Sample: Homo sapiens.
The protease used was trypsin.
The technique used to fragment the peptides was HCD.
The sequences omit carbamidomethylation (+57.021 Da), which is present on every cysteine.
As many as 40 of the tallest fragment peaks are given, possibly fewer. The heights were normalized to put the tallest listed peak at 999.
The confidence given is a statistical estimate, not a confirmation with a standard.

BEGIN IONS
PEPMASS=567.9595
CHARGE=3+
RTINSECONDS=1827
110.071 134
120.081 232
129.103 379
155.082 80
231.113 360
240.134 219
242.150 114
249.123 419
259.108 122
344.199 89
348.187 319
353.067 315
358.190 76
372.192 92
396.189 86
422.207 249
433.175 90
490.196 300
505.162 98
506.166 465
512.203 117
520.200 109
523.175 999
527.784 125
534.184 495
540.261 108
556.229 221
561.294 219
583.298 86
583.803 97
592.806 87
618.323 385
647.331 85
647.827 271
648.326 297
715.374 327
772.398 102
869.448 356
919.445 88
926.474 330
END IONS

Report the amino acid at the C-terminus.
K, that is, lysine.

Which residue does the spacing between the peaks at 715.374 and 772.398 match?
The gap amounts to 57.024; the matching residue is glycine (G) at residue mass 57.021.

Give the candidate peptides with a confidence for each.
{"MVM[+15.9949]AAKKGPGPGGGVSGGK": "fairly confident, 85%"}

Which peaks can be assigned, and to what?
- 129.103: y1-H2O
- 231.113: b2
- 348.187: y4
- 358.190: y9++
- 527.784: y13++
- 561.294: y7
- 618.323: y8
- 648.326: b6
- 715.374: y9
- 772.398: y10
- 869.448: y11
- 926.474: y12

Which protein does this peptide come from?
Arf-GAP domain and FG repeat-containing protein 2 (AGFG2, O95081), residues 1 to 19.

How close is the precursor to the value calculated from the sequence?
Theory gives m/z 567.9640; the error is then -7.9 ppm.

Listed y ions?
y4, y7, y8, y9, y10, y11, y12 and y13.